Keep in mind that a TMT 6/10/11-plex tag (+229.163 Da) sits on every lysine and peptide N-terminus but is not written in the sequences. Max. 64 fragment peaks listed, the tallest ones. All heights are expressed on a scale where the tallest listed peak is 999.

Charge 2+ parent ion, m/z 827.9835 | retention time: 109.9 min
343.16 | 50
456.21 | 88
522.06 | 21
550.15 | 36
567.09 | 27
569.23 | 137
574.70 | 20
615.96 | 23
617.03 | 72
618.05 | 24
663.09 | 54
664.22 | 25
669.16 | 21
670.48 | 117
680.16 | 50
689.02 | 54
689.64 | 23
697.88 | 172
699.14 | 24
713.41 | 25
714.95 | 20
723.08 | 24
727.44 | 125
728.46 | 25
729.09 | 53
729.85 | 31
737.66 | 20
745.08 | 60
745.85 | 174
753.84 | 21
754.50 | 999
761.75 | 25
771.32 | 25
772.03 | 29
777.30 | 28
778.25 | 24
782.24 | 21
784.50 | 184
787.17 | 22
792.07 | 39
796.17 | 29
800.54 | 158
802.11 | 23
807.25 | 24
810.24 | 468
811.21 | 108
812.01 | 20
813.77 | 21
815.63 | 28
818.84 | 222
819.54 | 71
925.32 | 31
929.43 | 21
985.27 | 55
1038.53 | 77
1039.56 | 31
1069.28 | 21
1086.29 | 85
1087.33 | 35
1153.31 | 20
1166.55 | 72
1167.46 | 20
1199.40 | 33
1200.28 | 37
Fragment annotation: 617.03 = y5, 985.27 = y9, 1086.29 = y10 +T, 1199.40 = y11 +L, 343.16 = b1 +L, 456.21 = b2 +L, 569.23 = b3 +L, 670.48 = b4 +T, 727.44 = b5 +G, 925.32 = b7 +TP, 1038.53 = b8 +L, 1166.55 = b9 +Q, 1069.28 = y10-17, 810.24 = b6-18 or y7-17, 818.84 = prec-18^2+, 618.05 = y5 13C, 728.46 = b5 13C, 1039.56 = b8 13C, 1087.33 = y10 13C, 1167.46 = b9 13C
Best candidate: LLLTGTPLQNNLE (very high, 99%)
PTMs: only the fixed ones | Calculated monoisotopic mass: 1653.9504 Da | Precursor error: +1.2 ppm | Backbone bonds with an ion: 8 of 12 | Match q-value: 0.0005 | Precursor neutral mass: 1653.952 Da | Order not fixed by the main ion series: T6-P7, N10-E13

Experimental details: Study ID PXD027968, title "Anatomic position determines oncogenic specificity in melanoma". The sample under study is from Homo sapiens. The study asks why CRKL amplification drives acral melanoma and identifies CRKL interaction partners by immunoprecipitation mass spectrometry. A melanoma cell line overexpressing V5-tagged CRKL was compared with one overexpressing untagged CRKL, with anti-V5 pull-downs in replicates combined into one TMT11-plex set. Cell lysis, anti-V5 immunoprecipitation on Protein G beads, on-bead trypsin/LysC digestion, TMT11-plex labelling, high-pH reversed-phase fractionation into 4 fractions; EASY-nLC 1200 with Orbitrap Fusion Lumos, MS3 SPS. Experimental condition: strain: WM3918; material: melanoma cells; genotype: CRKL overexpression; extract: anti-V5 immunoprecipitation; multiplexed groups: V5-tagged CRKL bait (6 replicates) and untagged CRKL control (5 replicates). Protein digestion was performed with trypsin. Data were collected with CID fragmentation on Orbitrap Fusion Lumos. Low-resolution MS/MS; allow 0.5 m/z on fragment masses.